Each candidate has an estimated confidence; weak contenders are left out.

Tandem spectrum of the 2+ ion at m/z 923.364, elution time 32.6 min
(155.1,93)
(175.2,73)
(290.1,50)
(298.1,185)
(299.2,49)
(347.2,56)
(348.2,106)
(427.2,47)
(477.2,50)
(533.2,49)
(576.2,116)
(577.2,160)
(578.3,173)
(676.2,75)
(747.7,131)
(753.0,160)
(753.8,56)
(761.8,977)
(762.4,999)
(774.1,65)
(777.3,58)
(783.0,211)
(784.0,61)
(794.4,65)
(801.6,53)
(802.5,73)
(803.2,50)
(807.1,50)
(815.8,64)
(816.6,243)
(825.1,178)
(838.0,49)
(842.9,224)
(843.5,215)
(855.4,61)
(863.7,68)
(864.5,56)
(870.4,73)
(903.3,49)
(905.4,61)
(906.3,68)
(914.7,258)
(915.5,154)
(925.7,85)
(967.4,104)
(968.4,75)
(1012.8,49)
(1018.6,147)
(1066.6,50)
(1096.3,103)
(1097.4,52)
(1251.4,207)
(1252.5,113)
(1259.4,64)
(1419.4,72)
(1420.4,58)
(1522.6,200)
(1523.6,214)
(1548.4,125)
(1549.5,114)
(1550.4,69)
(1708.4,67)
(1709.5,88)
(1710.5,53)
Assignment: HC[Carbamidomethyl]EC[Carbamidomethyl]YEGYTLNEDR
Confidence in the match: fairly confident
PTMs: carbamidomethylation on C2 and carbamidomethylation on C4
Calculated monoisotopic mass: 1844.7094 Da
Share of listed intensity explained: 16%
Neutral mass: 1844.713 Da
Termini: one end was not made by the enzyme
Residues the ladder does not order: G7-L10, N11-E12
Peak assignments:
(155.1,93) = unknown
(175.2,73) = y1
(290.1,50) = y2
(298.1,185) = b2
(299.2,49) = unknown
(347.2,56) = unknown
(348.2,106) = unknown
(427.2,47) = b3
(477.2,50) = unknown
(533.2,49) = y4
(576.2,116) = unknown
(577.2,160) = unknown
(578.3,173) = unknown
(676.2,75) = unknown
(747.7,131) = unknown
(753.0,160) = unknown
(753.8,56) = unknown
(761.8,977) = unknown
(762.4,999) = unknown
(774.1,65) = unknown
(777.3,58) = unknown
(783.0,211) = unknown
(784.0,61) = unknown
(794.4,65) = unknown
(801.6,53) = unknown
(802.5,73) = unknown
(803.2,50) = unknown
(807.1,50) = unknown
(815.8,64) = unknown
(816.6,243) = unknown
(825.1,178) = unknown
(838.0,49) = unknown
(842.9,224) = unknown
(843.5,215) = unknown
(855.4,61) = unknown
(863.7,68) = unknown
(864.5,56) = unknown
(870.4,73) = unknown
(903.3,49) = unknown
(905.4,61) = unknown
(906.3,68) = unknown
(914.7,258) = unknown
(915.5,154) = unknown
(925.7,85) = unknown
(967.4,104) = y8
(968.4,75) = y8 13C
(1012.8,49) = unknown
(1018.6,147) = unknown
(1066.6,50) = unknown
(1096.3,103) = y9
(1097.4,52) = y9 13C
(1251.4,207) = unknown
(1252.5,113) = unknown
(1259.4,64) = y10
(1419.4,72) = y11
(1420.4,58) = y11 13C
(1522.6,200) = unknown
(1523.6,214) = unknown
(1548.4,125) = y12
(1549.5,114) = y12 13C
(1550.4,69) = unknown
(1708.4,67) = y13
(1709.5,88) = y13 13C
(1710.5,53) = unknown

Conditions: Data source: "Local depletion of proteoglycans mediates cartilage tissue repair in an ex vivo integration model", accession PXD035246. The analysed material came from Sus scrofa domesticus. Explants homogenized in Tris with inhibitors, reduced with DTT, alkylated with iodoacetamide, GuHCl resuspension, trypsin digestion, C18 SPE; nanoLC on 50 cm EASY-Spray C18, 60 min gradient, Orbitrap Fusion Lumos DDA with CID ion-trap MS2. Cleaved with trypsin. The instrument was Orbitrap Fusion Lumos, and the fragmentation method was HCD. Fragments were measured at unit resolution, so match them within 0.5 m/z.